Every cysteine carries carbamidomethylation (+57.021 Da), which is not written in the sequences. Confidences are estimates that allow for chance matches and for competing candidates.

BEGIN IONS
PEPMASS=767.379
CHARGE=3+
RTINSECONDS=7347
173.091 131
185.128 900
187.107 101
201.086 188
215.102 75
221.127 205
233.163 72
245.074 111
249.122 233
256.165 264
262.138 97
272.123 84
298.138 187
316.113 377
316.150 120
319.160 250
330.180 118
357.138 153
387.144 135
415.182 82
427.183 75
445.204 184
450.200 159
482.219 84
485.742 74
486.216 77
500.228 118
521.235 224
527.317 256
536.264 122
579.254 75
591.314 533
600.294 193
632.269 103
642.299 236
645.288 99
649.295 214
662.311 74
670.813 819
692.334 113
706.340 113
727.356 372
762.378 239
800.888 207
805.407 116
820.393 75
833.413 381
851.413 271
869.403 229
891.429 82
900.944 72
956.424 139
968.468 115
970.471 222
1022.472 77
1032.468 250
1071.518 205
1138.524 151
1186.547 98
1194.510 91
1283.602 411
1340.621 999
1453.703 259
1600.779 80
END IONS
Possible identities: {"LAAEDVTFIGPDTHAIQAMGDK": 0.99}
Elemental formula: C100H158N26O34S
Theoretical neutral mass: 2299.1154 Da
Share of listed intensity explained: 72%
Cleavages seen: 18 of 21
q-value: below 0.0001
Organism: Mus musculus
Observed mass: 2299.115 Da
Order taken from the database: L1-A2, E4-D5, D21-K22
Ions assigned:
mz,ion
173.091,internal AE-CO
185.128,b2
187.107,internal DV-CO
201.086,internal AE
215.102,internal DV
221.127,internal TF-CO
245.074,internal ED
249.122,internal TF
256.165,b3
262.138,y2
272.123,internal AAE
298.138,internal DVT-H2O
316.113,internal AED
316.150,internal DVT
319.160,y3
415.182,internal AEDV
450.200,y4
482.219,b5-H2O
485.742,y9++
500.228,b5
521.235,y5
536.264,y10++
632.269,y6-NH3
642.299,y12++
649.295,y6
670.813,y13++
727.356,y14++
762.378,y7
800.888,y15++
833.413,y8
851.413,y16++
900.944,y17++
970.471,y9
1071.518,y10
1186.547,y11
1283.602,y12
1340.621,y13
1453.703,y14
1600.779,y15

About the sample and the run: Sample organism: Mus musculus. Digest: trypsin. Acquisition: HCD on Q Exactive.